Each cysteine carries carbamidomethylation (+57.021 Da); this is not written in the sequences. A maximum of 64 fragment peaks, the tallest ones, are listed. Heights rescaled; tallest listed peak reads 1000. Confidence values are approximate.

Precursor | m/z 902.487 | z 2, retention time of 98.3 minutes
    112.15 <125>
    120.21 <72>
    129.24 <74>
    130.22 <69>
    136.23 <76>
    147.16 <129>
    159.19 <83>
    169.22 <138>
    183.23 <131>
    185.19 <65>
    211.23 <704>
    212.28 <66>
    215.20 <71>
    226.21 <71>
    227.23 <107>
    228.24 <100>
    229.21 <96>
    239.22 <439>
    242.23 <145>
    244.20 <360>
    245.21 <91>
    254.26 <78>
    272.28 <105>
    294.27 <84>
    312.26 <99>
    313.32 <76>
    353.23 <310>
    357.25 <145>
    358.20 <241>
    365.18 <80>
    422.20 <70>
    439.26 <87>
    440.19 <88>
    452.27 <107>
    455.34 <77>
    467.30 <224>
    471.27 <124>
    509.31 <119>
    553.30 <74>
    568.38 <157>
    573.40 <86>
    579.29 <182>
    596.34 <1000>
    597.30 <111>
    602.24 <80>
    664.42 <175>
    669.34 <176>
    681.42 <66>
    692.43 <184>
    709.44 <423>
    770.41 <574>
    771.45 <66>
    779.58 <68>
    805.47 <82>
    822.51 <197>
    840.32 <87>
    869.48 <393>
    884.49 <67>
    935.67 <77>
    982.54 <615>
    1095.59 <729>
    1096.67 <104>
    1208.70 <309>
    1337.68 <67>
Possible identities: {"[Delta:H(2)C(2)]-VLNNEIILVTCGSAFK": 0.80}
Neutral mass: 1802.959 Da
Matched peaks:
120.21  imm(F)
129.24  y1-H2O
147.16  y1
211.23  a2
239.22  b2
294.27  y2
353.23  b3
365.18  y3
439.26  a4
452.27  y4
467.30  b4
509.31  y5
568.38  a5
579.29  b5-NH3
596.34  b5
597.30  b5 M+1
669.34  y6
681.42  a6
692.43  b6-NH3
709.44  b6
770.41  y7
771.45  y7 M+1
805.47  b7-NH3
822.51  b7
840.32  y15++
869.48  y8
935.67  b8
982.54  y9
1095.59  y10
1096.67  y10 M+1
1208.70  y11
1337.68  y12

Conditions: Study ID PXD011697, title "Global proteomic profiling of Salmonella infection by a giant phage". Conditions of this sample: organism: Salmonella enterica serovar Typhimurium; material: cells; medium: M9CA medium with glucose. The protein sample was treated with trypsin for digestion. Instrument: Orbitrap Fusion Lumos. MS2 resolution: low (0.5 m/z tolerance).